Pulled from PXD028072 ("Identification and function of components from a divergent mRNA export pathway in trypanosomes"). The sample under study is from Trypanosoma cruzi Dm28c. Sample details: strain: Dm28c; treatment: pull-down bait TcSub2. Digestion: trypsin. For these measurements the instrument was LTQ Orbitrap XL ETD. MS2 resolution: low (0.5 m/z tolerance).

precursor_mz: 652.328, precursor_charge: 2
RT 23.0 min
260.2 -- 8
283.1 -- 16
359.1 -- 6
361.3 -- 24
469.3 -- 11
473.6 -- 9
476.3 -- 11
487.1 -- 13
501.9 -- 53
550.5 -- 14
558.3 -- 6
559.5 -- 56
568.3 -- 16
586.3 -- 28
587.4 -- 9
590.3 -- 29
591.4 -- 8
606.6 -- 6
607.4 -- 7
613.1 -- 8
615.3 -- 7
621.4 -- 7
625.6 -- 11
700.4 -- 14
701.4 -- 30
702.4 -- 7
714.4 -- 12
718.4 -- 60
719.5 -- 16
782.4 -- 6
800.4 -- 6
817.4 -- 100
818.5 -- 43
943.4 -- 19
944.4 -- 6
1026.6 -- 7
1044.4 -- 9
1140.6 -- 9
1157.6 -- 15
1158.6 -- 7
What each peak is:
y(2) +IK: 260.2
y(3) +T: 361.3
y(4) +D: 476.3
y(5) +N: 590.3
y(6) +Q: 718.4
y(7) +V: 817.4
y(8)²⁺ +K: 473.6
y(9)²⁺ +G: 501.9
y(10)²⁺ +D: 559.5
b(4): 359.1
b(5) +K: 487.1
b(6) +V: 586.3
b(7) +Q: 714.4
b(9) +ND: 943.4
b(10) +T: 1044.4
b(11) +I: 1157.6
y(6)-H2O: 700.4
y(6)-NH3: 701.4
y(10)-H2O²⁺: 550.5
b(5)-H2O: 469.3
b(6)-H2O: 568.3
b(10)-H2O: 1026.6
b(11)-NH3: 1140.6
a(6): 558.3
b(6) iso1: 587.4
y(5) iso1: 591.4
y(6)-NH3 iso1: 702.4
y(6) iso1: 719.5
y(7) iso1: 818.5
b(9) iso1: 944.4
b(11) iso1: 1158.6
Leading candidate: GEDGKVQNDTIK - 99%
Molecular formula: C53H90N16O22 | Calculated mass: 1302.6416 Da | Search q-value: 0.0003 | Measured neutral mass: 1302.641 Da | Stretches of unproven order: G1-E2